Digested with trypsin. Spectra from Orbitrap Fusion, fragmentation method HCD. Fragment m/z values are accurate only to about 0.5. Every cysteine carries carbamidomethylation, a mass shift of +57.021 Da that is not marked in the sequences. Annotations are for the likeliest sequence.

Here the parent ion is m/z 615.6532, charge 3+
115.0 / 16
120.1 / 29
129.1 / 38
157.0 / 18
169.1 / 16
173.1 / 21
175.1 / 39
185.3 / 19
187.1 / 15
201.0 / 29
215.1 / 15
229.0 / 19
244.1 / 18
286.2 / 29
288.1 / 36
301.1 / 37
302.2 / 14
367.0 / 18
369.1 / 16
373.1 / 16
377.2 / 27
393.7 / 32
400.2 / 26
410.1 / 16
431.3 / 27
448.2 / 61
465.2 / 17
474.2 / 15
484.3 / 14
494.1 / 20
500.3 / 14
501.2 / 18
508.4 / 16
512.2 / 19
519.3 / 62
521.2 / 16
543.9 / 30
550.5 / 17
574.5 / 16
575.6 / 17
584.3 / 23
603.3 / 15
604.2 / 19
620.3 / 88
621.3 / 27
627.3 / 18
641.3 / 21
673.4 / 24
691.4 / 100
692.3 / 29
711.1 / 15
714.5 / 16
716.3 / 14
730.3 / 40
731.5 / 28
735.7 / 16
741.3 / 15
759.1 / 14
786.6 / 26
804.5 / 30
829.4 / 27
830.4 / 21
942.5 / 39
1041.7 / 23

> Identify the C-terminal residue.
R (arginine).

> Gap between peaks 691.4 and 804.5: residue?
The separation is 113.1, consistent with leucine or isoleucine (L/I) at residue mass 113.1.

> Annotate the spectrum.
y1: 175.1
b3: 286.2
y2-18: 288.1
y3: 377.2
y4: 448.2
b5 or b10-18^2: 512.2
y5: 519.3
b10^2: 521.2
y11^2: 574.5
y6-17 or y12^2: 603.3
y6: 620.3
y6 M+1: 621.3
b6: 641.3
y7-18: 673.4
y7: 691.4
y7 M+1: 692.3
y8: 804.5
b9: 942.5

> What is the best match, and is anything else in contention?
VEGLLEGEDVLATAAAMR
Reliability: very high
Also possible: none

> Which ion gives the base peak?
Peak at m/z 691.4, assigned y7: the last 7 residues (ATAAAMR), charge 1+.

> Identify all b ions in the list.
b3, b6, b9 and b10.

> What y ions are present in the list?
y1, y3, y4, y5, y6, y7, y8 and y11.